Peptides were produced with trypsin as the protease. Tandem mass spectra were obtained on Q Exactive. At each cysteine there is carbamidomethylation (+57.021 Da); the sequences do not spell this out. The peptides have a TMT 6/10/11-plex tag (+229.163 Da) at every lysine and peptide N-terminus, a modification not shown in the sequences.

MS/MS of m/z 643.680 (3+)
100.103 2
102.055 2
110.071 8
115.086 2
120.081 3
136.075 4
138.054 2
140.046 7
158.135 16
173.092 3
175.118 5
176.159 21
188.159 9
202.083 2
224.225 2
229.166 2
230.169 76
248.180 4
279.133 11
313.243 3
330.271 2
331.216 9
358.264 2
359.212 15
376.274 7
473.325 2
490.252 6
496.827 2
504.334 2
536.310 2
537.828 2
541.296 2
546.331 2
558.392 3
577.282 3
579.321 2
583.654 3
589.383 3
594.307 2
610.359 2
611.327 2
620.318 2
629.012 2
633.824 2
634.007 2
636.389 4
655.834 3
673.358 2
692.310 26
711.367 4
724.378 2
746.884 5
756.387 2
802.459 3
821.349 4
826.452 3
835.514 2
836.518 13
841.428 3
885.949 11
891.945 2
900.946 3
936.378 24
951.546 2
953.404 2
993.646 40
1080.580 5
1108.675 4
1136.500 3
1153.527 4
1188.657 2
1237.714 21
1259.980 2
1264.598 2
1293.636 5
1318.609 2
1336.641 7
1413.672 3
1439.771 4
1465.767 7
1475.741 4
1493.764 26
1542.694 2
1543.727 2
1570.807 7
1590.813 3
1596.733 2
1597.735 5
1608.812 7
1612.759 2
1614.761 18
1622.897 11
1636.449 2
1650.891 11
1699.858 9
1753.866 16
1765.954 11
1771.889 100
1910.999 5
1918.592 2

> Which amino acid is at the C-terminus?
Tyrosine, written Y.

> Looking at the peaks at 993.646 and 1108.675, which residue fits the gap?
For a gap of 115.029, the match is aspartate (D), with residue mass 115.027.

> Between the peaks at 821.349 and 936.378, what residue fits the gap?
The distance between the peaks is 115.029, which fits the residue mass of aspartate (D), 115.027.

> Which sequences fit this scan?
EMSDEDKKPY (near certain, 99%)

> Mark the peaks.
- Imm-E, 102.055
- Imm-Y, 136.075
- intact tag, 230.169
- y2, 279.133
- a1, 331.216
- b1, 359.212
- b2, 490.252
- y5-NH3²⁺, 546.331
- b3, 577.282
- y6-H2O²⁺, 610.359
- y3, 636.389
- b4, 692.310
- b5, 821.349
- b6, 936.378
- y4, 993.646
- y5, 1108.675
- y6, 1237.714
- b7, 1293.636
- y8, 1439.771
- y9, 1570.807
- a8, 1622.897
- b8, 1650.891

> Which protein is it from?
HMG box domain-containing protein (NEMVEDRAFT_v1g185184, A7S3C7), residues 184 to 193.

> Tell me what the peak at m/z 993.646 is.
m/z 993.646 is y4: the last 4 residues (KKPY), charge 1+.

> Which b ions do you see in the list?
b1, b2, b3, b4, b5, b6, b7 and b8.